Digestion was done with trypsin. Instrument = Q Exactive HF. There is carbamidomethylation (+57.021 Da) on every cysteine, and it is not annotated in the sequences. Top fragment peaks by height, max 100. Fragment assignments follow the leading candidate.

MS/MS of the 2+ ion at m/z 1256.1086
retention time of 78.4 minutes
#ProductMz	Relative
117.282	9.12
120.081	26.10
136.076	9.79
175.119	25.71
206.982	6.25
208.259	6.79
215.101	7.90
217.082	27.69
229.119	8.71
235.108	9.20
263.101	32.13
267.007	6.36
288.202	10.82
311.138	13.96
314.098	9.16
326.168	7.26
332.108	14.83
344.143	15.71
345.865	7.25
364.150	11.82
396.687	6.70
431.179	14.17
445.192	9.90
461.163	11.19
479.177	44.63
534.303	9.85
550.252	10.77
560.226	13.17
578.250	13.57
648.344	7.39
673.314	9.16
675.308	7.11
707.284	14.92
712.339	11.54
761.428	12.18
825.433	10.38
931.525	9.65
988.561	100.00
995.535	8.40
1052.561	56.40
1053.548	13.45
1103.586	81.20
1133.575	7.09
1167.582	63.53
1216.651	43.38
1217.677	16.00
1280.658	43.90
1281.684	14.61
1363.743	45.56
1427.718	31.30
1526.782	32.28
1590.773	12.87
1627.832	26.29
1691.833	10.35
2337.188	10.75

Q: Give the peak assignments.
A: 120.08 F immonium | 136.08 Y immonium | 175.12 y1 | 215.10 internal-DV | 217.08 internal-DT | 229.12 internal-VE | 235.11 a2 | 263.10 b2 | 288.20 y2 | 311.14 internal-YF | 314.10 internal-DTD-H2O | 332.11 internal-DTD | 344.14 internal-DVE | 364.15 b3 | 431.18 internal-DTDV | 445.19 internal-TDVE | 461.16 b4-H2O | 479.18 b4 | 534.30 y4-CH4SO | 550.25 a5 | 560.23 b5-H2O | 578.25 b5 | 648.34 y5-CH4SO | 707.28 b6 | 712.34 y5 | 761.43 y6-CH4SO | 825.43 y6 | 988.56 y9-CH4SO | 995.54 y8 | 1052.56 y9 | 1103.59 y10-CH4SO | 1167.58 y10 | 1280.66 y11 | 1427.72 y12 | 1590.77 y13 | 1691.83 y14

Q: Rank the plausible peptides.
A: FDTDVELTYFLN[Deamidated]GGILNYM[Oxidation]IR (prob. 98%)

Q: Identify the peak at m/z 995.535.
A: The peak at m/z 995.535 comes from y8, that is, the last 8 residues (GILNYMIR), charge 1+.